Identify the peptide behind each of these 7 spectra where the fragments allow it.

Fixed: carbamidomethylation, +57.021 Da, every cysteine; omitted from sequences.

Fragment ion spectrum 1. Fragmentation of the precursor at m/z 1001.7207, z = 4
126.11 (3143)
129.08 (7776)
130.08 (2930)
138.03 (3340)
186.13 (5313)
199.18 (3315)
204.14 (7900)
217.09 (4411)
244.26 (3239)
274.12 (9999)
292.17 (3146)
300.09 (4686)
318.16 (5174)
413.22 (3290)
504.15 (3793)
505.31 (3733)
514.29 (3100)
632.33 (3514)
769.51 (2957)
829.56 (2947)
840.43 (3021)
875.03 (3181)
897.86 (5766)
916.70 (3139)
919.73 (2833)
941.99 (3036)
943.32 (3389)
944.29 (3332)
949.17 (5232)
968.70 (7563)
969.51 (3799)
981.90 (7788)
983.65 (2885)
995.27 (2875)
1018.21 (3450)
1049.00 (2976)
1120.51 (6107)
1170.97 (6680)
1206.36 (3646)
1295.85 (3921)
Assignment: no peptide assigned
Observed mass: 4002.854 Da

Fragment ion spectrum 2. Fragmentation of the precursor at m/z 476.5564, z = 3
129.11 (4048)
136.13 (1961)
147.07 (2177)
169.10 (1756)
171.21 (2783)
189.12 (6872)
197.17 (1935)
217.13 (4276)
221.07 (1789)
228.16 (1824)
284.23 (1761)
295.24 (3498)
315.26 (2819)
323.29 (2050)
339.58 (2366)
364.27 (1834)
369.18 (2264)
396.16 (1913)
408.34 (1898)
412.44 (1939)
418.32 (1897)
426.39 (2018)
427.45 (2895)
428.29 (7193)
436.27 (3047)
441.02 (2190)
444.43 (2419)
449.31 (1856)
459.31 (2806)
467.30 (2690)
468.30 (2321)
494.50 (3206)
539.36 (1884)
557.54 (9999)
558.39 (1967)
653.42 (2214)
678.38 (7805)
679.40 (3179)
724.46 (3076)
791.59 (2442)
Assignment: SEGS[+79.9663]PVLPHEPAK
Match confidence: fairly confident
Molecular formula: C59H95N16O23P
Theoretical neutral mass: 1426.6494 Da
Source protein: TRAF2 and NCK-interacting protein kinase (TNIK, Q9UKE5)
Organism: Homo sapiens
Observed mass: 1426.647 Da
Identified fragments: 129.11 y1-H2O | 147.07 y1 | 189.12 a2 | 217.13 b2 | 315.26 y3 | 339.58 y6²⁺ | 396.16 y7²⁺ | 441.02 b4 | 494.50 y9²⁺ | 539.36 b6-H3PO4 | 557.54 b10²⁺ or y11-H3PO4²⁺ | 678.38 y6 | 679.40 y6 iso1 | 791.59 y7

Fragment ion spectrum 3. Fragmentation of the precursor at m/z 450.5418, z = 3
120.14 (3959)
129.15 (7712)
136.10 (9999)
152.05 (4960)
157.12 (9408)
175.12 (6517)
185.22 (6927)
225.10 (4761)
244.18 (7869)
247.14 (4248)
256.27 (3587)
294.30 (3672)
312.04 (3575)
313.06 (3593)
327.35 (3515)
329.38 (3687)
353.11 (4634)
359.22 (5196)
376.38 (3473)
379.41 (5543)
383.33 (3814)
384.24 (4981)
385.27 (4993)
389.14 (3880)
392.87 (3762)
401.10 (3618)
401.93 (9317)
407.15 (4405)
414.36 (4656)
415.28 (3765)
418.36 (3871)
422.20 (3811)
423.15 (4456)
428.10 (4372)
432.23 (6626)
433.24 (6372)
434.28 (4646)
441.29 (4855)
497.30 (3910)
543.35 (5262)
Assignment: LAIQGPEDS[+79.9663]PSR
Match confidence: fairly confident
Molecular formula: C53H89N16O23P
Theoretical neutral mass: 1348.6024 Da
Source protein: Myeloid leukemia factor 2 (MLF2, Q15773)
Organism: Homo sapiens
Observed mass: 1348.604 Da
Identified fragments: 157.12 a2 or y1-H2O | 175.12 y1 | 185.22 b2 | 359.22 y3 | 418.36 precursor-H3PO4³⁺

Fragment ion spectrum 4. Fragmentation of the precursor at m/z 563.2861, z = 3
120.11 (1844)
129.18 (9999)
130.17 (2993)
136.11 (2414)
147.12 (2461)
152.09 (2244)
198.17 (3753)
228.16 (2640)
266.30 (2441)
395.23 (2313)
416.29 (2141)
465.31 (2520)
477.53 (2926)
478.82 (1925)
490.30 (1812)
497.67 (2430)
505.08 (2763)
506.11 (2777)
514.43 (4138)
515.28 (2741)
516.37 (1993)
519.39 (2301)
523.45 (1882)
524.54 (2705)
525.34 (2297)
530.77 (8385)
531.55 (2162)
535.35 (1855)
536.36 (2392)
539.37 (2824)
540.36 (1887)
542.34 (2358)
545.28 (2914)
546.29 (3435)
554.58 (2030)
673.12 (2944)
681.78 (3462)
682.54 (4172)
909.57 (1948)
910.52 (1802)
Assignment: unidentified
Observed mass: 1686.836 Da

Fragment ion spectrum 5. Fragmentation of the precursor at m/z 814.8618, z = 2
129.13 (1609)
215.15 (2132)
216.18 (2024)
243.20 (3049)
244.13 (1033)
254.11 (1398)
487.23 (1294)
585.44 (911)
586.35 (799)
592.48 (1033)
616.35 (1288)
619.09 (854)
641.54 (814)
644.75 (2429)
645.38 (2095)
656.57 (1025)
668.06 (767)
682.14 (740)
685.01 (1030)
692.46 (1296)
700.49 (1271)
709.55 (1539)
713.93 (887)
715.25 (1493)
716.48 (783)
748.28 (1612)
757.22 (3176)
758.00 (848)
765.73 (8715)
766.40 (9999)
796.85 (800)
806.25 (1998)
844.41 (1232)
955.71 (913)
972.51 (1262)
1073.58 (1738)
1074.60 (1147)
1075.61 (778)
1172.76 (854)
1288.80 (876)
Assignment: IESQTQEEVRDS[+79.9663]K
Match confidence: confident
Molecular formula: C62H106N19O30P
Theoretical neutral mass: 1627.7091 Da
Source protein: Secretogranin-2 (SCG2, P13521)
Organism: Homo sapiens
Observed mass: 1627.709 Da
Identified fragments: 129.13 y1-H2O | 215.15 a2 | 243.20 b2 | 487.23 y4-H3PO4 | 585.44 y4 | 644.75 y11-H3PO4²⁺ | 685.01 y11-H2O²⁺ | 709.55 y12-H3PO4²⁺ | 715.25 y6-H3PO4 | 765.73 precursor-H3PO4²⁺ | 844.41 y7-H3PO4 | 972.51 y8-H3PO4 | 1073.58 y9-H3PO4 | 1074.60 y9-H3PO4 iso1 | 1288.80 y11-H3PO4

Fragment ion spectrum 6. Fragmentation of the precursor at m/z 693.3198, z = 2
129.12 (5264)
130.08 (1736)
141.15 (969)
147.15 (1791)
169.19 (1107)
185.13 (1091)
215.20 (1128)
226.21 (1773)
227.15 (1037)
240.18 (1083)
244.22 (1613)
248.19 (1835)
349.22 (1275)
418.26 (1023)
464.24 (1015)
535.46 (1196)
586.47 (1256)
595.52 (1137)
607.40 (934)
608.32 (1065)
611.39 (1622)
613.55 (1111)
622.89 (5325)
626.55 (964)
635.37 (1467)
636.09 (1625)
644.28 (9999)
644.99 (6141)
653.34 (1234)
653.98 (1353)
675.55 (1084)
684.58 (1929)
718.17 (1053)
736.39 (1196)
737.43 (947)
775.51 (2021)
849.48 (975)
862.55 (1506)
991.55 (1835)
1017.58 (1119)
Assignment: SRS[+79.9663]SLPVDDTTK
Match confidence: tentative
Competing matches: SRSS[+79.9663]LPVDDTTK [doubtful]; S[+79.9663]RSSLPVDDTTK [doubtful]
These differ only in where the modification sits.
Source protein: Adenylate kinase isoenzyme 5 (AK5, Q9Y6K8)
Organism: Homo sapiens
Observed mass: 1384.625 Da
Identified fragments (best match): 129.12 y1-H2O | 147.15 y1 | 226.21 b2-H2O | 244.22 b2 | 248.19 y2 | 349.22 y3 | 464.24 y4 | 611.39 b5 | 644.28 precursor-H3PO4²⁺ | 684.58 precursor-H2O²⁺ | 775.51 y7

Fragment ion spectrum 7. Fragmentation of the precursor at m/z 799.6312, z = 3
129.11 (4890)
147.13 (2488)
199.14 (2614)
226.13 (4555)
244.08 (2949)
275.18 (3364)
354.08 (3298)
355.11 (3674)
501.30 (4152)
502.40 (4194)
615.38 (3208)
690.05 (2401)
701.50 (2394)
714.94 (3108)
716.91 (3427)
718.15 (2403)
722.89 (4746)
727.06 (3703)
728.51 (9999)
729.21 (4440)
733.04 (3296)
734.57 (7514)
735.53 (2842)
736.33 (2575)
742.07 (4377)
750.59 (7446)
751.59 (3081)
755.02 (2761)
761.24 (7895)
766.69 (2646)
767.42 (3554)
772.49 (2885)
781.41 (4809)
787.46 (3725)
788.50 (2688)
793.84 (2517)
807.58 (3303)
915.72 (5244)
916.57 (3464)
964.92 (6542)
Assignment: unknown
Observed mass: 2395.872 Da

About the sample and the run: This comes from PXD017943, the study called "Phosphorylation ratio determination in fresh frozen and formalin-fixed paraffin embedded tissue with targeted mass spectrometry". Biological source: Homo sapiens. The instrument was Orbitrap Fusion Lumos. Low-resolution MS/MS; allow 0.5 m/z on fragment masses.